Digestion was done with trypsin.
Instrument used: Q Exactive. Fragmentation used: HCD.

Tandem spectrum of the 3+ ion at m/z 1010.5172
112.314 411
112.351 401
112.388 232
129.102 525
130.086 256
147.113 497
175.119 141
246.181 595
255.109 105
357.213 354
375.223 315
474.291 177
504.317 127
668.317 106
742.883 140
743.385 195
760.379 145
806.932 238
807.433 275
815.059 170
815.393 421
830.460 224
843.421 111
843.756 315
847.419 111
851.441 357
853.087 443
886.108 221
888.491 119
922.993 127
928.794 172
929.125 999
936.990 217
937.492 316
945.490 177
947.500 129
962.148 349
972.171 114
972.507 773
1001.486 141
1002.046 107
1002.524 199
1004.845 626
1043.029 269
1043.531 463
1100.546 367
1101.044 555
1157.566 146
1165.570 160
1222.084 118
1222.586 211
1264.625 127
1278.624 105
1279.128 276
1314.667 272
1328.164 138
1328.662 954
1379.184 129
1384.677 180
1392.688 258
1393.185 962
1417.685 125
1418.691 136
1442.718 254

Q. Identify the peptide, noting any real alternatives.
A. DRVALSNMNVIDRKPYPDDENLVEVK, probability 99%

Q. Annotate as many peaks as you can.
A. 147.113: y1, 246.181: y2, 375.223: y3, 474.291: y4, 830.460: y7, 945.490: y8, 1157.566: y10, 1417.685: y12, 851.441: y14++, 972.171: y25+++, 1001.486: b9, 1100.546: b10, 1328.662: b12, 742.883: b13++, 806.932: b14++, 936.990: b16++, 1043.029: b18++, 1222.084: b21++, 1278.624: b22++, 1328.164: b23++, 1392.688: b24++, 129.102: y1-H2O, 130.086: y1-NH3, 357.213: y3-H2O, 255.109: b2-NH3, 1004.845: prec-NH3+++, 743.385: b13++ 13C, 807.433: b14++ 13C, 937.492: b16++ 13C, 1043.531: b18++ 13C, 1222.586: b21++ 13C, 1279.128: b22++ 13C, 1418.691: y12 13C